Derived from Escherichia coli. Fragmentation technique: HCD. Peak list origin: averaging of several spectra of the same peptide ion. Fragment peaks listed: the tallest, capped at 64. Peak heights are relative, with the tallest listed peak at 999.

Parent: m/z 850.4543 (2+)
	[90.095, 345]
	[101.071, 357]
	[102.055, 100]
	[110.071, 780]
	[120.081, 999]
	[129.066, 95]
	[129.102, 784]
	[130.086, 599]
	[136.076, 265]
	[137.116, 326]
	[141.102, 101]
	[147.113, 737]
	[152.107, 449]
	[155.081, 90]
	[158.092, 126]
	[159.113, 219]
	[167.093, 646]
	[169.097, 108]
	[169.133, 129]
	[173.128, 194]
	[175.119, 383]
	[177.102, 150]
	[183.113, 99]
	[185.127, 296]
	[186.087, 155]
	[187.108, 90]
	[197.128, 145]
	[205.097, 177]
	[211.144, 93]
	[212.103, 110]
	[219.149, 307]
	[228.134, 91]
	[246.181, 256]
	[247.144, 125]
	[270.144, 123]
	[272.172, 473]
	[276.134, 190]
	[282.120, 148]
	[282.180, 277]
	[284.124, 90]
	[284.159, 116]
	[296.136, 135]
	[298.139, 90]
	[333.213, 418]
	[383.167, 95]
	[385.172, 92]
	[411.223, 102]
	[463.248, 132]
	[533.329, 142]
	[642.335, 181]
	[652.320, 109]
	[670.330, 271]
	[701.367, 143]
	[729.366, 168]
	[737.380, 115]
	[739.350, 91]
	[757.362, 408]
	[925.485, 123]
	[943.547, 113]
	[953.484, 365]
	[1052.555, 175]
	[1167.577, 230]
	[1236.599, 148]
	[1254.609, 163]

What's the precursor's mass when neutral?
Taking the proton mass 1.00728 off the m/z and then multiplying by 2 gives 1698.894 Da.

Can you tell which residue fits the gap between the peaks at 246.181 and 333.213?
The observed gap, 87.032, agrees with the residue mass of serine (S), 87.032.

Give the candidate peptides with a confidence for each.
VFQT(+57.02)HSPVVDSISVK [99%]

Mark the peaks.
m/z 101.071: Imm-Q
m/z 110.071: Imm-H
m/z 120.081: Imm-F
m/z 129.102: y1-18
m/z 130.086: y1-17
m/z 147.113: y1
m/z 159.113: int SV-28
m/z 169.097: int SV-18
m/z 169.133: int PV-28
m/z 187.108: int SV
m/z 197.128: int PV
m/z 219.149: a2
m/z 246.181: y2
m/z 247.144: b2
m/z 276.134: int FQ
m/z 284.159: int SPV
m/z 296.136: int T(+57.02)H
m/z 333.213: y3
m/z 383.167: int T(+57.02)HS
m/z 411.223: int PVVD
m/z 533.329: y5
m/z 642.335: a5
m/z 652.320: b5-18
m/z 670.330: b5
m/z 729.366: a6
m/z 739.350: b6-18
m/z 757.362: b6
m/z 925.485: a8
m/z 943.547: y9
m/z 953.484: b8
m/z 1052.555: b9
m/z 1167.577: b10
m/z 1236.599: b11-18
m/z 1254.609: b11

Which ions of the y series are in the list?
y1, y2, y3, y5 and y9.

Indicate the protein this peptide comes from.
Large ribosomal subunit protein bL19 (rplS, P0A7K6), residues 73 to 87.

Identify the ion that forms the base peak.
Peak m/z 120.081 -> Imm-F: the immonium ion of phenylalanine.

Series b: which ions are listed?
b2, b5, b6, b8, b9, b10 and b11.